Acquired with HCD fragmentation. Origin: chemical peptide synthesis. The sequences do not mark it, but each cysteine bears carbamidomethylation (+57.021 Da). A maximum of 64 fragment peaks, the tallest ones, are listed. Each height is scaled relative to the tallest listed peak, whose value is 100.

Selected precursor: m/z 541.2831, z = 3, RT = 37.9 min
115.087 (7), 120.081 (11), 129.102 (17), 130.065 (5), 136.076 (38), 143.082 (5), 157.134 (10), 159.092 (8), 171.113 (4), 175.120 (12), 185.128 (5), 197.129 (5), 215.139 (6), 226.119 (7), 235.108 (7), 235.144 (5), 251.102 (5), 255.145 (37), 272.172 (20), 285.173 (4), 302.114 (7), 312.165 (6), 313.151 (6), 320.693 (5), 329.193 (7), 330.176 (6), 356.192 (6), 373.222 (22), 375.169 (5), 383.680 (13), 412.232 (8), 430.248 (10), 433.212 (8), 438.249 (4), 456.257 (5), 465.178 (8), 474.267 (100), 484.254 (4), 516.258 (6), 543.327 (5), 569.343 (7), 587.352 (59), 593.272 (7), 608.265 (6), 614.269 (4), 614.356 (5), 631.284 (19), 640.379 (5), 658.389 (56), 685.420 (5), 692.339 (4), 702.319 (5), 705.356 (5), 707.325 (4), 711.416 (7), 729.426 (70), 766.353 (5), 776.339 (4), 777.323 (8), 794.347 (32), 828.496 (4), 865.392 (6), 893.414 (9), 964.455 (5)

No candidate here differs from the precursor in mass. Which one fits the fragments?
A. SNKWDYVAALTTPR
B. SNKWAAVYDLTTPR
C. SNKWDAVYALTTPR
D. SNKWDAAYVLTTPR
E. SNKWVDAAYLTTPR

A
How many b and y ions does each candidate match? 14 for A, 7 for B, 11 for C, 9 for D and 7 for E.

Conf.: 99%
Peak labels:
- 115.087: int(AA-28)
- 136.076: immonium Y
- 143.082: int(AA)
- 157.134: int(AL-28)
- 159.092: immonium W
- 171.113: int(VA)
- 175.120: y1
- 185.128: int(AL)
- 197.129: int(LT-18)
- 215.139: int(LT)
- 255.145: y2-17
- 272.172: y2
- 285.173: y5-18^2+
- 302.114: int(WD)
- 312.165: b3-18
- 313.151: b3-17
- 320.693: y6-18^2+
- 330.176: b3
- 356.192: y3-17
- 373.222: y3
- 456.257: y4-18
- 465.178: int(WDY)
- 474.267: y4
- 516.258: b4
- 569.343: y5-18
- 587.352: y5
- 593.272: int(KWDY)
- 631.284: b5
- 640.379: y6-18
- 658.389: y6
- 711.416: y7-18
- 729.426: y7
- 766.353: a6
- 776.339: b6-18
- 777.323: b6-17
- 794.347: b6
- 828.496: y8
- 893.414: b7
- 964.455: b8